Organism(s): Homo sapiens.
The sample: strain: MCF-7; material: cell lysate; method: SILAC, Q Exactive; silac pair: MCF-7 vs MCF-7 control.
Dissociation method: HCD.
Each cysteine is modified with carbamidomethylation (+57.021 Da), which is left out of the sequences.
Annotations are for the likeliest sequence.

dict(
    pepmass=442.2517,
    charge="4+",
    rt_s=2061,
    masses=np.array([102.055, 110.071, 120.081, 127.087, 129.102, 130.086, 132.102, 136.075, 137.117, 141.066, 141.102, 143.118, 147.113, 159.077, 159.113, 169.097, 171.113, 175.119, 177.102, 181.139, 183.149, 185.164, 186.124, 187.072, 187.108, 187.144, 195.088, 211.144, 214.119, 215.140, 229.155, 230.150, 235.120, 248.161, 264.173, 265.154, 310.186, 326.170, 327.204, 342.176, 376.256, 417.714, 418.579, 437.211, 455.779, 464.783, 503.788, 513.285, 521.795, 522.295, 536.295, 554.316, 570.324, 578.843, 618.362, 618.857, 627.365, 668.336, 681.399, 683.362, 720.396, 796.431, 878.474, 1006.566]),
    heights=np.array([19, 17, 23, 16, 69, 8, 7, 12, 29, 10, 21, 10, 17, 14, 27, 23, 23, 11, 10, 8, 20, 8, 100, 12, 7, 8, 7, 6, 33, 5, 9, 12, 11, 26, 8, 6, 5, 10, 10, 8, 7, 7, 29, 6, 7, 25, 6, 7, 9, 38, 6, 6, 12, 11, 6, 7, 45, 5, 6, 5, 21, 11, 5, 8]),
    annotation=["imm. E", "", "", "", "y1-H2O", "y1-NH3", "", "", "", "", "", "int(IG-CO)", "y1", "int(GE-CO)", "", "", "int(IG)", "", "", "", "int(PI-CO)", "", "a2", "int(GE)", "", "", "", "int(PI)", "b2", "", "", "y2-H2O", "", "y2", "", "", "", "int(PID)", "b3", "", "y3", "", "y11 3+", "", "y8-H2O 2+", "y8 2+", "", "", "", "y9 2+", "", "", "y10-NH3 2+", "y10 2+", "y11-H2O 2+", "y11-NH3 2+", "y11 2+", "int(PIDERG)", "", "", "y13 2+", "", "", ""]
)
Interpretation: NVIGEPIDERGPIKTK (very strong, 99%)
Molecular formula: C77H132N22O25
Calculated monoisotopic mass: 1764.9734 Da
Precursor error: +2.4 ppm
Explained intensity: 61%
From protein: ATP synthase F(1) complex subunit beta, mitochondrial (ATP5F1B, P06576)